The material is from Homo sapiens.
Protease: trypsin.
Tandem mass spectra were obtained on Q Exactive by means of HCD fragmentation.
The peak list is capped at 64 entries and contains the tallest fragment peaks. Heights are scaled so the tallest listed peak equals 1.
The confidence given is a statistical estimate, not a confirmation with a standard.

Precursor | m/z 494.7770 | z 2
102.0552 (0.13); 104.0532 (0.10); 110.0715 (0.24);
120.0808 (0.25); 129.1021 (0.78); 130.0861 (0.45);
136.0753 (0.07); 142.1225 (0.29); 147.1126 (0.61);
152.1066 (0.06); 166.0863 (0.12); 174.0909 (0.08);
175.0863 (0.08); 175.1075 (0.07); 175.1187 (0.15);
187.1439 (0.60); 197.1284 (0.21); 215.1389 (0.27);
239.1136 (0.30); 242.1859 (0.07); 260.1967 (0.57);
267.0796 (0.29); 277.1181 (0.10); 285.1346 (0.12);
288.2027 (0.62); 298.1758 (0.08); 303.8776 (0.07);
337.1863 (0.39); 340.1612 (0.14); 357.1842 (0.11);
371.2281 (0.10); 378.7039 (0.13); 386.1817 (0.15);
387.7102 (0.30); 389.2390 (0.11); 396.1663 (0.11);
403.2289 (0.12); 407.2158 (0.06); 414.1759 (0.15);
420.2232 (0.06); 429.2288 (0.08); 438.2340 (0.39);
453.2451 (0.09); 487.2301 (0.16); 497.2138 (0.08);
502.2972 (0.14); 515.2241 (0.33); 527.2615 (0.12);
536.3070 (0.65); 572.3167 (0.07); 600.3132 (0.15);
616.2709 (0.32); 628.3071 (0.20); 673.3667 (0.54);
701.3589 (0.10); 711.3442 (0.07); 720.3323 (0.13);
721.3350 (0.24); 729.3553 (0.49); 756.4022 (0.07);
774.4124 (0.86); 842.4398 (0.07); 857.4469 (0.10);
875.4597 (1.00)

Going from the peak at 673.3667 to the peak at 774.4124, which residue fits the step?
Gap of 101.0457 observed, consistent with residue mass 101.0477 for threonine (T).

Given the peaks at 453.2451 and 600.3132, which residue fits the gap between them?
Gap of 147.0681 observed, consistent with residue mass 147.0684 for phenylalanine (F).

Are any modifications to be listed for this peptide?
Negative.

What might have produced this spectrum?
1. ITTHFELK, 99%

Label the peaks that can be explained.
102.0552,immonium E
110.0715,immonium H
120.0808,immonium F
129.1021,y1-H2O
130.0861,y1-NH3
147.1126,y1
187.1439,a2
197.1284,b2-H2O
215.1389,b2
239.1136,int. TH
242.1859,y2-H2O
260.1967,y2
277.1181,int. FE
285.1346,int. HF
298.1758,b3-H2O
337.1863,y5++
340.1612,int. TTH
371.2281,y3-H2O
378.7039,y6-H2O++
386.1817,int. THF
387.7102,y6++
389.2390,y3
396.1663,int. HFE-H2O
414.1759,int. HFE
429.2288,y7-H2O++
438.2340,y7++
453.2451,b4
487.2301,int. TTHF
515.2241,int. THFE
527.2615,int. HFEL
536.3070,y4
572.3167,a5
600.3132,b5
673.3667,y5
701.3589,a6
711.3442,b6-H2O
729.3553,b6
756.4022,y6-H2O
774.4124,y6
842.4398,b7
857.4469,y7-H2O
875.4597,y7

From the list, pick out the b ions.
b2, b4, b5, b6 and b7.

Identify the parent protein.
GTP:AMP phosphotransferase AK3, mitochondrial (AK3, Q9UIJ7), residues 27 to 34.

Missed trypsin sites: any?
None were missed.

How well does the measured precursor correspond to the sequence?
Calculated m/z: 494.7767; error: +0.5 ppm.